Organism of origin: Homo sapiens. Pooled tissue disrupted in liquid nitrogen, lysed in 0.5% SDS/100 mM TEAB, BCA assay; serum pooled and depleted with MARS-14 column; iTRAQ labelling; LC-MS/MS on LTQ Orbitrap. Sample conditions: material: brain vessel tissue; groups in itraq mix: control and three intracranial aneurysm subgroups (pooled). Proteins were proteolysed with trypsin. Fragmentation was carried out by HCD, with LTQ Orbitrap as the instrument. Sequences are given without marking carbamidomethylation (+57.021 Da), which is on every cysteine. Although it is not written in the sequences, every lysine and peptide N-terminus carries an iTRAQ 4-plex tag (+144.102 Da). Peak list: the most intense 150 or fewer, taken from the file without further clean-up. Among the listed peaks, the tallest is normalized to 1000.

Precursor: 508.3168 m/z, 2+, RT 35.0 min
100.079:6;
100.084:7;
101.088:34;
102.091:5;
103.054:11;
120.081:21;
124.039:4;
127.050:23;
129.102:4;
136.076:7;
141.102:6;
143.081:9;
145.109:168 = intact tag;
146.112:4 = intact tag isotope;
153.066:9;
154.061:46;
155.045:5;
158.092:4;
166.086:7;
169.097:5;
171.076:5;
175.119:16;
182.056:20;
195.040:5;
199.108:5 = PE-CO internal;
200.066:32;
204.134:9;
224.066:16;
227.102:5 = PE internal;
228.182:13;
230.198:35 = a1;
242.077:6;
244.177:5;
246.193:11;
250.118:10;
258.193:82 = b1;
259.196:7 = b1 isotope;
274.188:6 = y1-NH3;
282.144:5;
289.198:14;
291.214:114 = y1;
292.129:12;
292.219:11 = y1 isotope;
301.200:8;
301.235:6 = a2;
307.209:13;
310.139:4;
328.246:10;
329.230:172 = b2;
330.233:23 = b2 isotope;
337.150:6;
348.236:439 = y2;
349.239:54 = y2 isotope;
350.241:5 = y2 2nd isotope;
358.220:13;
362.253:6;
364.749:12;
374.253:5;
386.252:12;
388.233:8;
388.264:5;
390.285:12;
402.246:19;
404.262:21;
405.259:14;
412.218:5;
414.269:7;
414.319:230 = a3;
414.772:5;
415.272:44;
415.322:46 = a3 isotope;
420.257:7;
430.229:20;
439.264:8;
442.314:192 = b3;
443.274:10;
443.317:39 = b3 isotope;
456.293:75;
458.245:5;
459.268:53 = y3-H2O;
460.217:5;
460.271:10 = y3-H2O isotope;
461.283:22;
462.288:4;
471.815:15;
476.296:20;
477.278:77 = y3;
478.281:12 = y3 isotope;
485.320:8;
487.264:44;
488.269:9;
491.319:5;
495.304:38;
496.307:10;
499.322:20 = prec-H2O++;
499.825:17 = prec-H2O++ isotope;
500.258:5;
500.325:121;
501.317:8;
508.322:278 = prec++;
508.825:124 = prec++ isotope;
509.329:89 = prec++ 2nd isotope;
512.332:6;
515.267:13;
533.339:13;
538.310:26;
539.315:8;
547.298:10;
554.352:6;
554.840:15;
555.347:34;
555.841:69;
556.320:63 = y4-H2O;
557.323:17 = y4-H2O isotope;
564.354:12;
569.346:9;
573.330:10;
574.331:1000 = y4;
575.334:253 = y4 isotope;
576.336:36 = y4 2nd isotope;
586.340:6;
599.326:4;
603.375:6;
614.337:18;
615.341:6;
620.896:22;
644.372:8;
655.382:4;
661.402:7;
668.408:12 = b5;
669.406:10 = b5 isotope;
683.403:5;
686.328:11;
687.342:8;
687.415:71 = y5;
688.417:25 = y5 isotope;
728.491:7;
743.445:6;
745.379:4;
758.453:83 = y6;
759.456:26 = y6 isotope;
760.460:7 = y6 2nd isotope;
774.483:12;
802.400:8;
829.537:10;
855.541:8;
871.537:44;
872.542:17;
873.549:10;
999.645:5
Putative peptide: LAIPEGK (0.90)
Modified residues: only the fixed ones | Error: -12.5 ppm | Intensity explained: 72% | Cleavages seen: 6 of 6 | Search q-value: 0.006 | Protein: Apolipoprotein B-100 (APOB, P04114) | Protein's organism: Homo sapiens | Observed mass: 1014.619 Da